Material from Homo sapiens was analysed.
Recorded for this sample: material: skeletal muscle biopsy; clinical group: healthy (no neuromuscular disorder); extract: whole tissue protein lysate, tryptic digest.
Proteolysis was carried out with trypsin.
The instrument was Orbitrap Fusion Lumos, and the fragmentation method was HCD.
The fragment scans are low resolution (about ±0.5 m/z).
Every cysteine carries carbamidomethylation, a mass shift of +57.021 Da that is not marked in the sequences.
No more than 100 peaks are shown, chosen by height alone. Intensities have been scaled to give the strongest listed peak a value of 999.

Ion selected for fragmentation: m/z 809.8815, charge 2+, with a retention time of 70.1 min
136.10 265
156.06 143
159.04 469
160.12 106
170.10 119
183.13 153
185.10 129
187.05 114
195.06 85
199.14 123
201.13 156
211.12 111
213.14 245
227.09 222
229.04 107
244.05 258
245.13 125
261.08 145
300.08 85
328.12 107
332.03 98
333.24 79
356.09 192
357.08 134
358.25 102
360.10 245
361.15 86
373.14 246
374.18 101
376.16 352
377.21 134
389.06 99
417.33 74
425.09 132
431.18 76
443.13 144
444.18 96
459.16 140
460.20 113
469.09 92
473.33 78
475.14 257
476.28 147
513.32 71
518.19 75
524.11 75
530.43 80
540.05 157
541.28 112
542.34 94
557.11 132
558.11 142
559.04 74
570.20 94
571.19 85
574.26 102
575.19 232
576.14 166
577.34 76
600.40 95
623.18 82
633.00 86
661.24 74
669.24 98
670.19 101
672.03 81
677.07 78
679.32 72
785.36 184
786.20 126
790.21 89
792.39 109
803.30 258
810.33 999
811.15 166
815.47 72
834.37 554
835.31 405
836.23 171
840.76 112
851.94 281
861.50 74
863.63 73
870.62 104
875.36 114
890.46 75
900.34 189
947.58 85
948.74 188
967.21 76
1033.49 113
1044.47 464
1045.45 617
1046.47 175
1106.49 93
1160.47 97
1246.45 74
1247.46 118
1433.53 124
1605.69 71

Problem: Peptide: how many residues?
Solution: 14 residues in total.

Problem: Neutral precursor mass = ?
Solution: 1617.748 Da, i.e. (m/z − 1.00728) × 2.

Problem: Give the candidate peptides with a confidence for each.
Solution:
1. WGESDPLPYVVYGH (prob. 99%)

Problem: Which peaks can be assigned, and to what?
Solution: [(156.06, "y1"), (213.14, "y2"), (376.16, "y3"), (475.14, "y4"), (574.26, "y5"), (834.37, "y7"), (947.58, "y8"), (1044.47, "y9"), (1246.45, "y11"), (244.05, "b2"), (373.14, "b3"), (460.20, "b4"), (575.19, "b5"), (785.36, "b7"), (1045.45, "b9"), (195.06, "y2-H2O"), (557.11, "b5-H2O"), (136.10, "imm. Y"), (1046.47, "b9 isotope")]